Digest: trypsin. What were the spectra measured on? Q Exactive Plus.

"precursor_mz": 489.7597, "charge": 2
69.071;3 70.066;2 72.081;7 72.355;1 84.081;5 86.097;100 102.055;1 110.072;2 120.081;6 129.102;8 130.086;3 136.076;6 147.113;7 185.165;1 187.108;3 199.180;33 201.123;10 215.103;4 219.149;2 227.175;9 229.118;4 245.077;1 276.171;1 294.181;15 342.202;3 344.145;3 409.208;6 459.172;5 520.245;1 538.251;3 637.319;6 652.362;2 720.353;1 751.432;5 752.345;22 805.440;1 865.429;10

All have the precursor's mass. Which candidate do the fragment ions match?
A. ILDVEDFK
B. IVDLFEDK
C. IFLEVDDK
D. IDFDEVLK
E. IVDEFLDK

The peptide is ILDVEDFK (A).

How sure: confident
Peak annotations: 72.081 [immonium V], 84.081 [immonium K-NH3], 86.097 [immonium L/I], 102.055 [immonium E], 120.081 [immonium F], 129.102 [y_1-H2O], 130.086 [y_1-NH3], 147.113 [y_1], 187.108 [int. DV-CO], 199.180 [a_2], 201.123 [int. LD-CO], 215.103 [int. DV], 227.175 [b_2], 229.118 [int. LD], 245.077 [int. ED], 276.171 [y_2-H2O], 294.181 [y_2], 342.202 [b_3], 344.145 [int. DVE], 409.208 [y_3], 459.172 [int. DVED], 520.245 [y_4-H2O], 538.251 [y_4], 637.319 [y_5], 752.345 [y_6], 865.429 [y_7]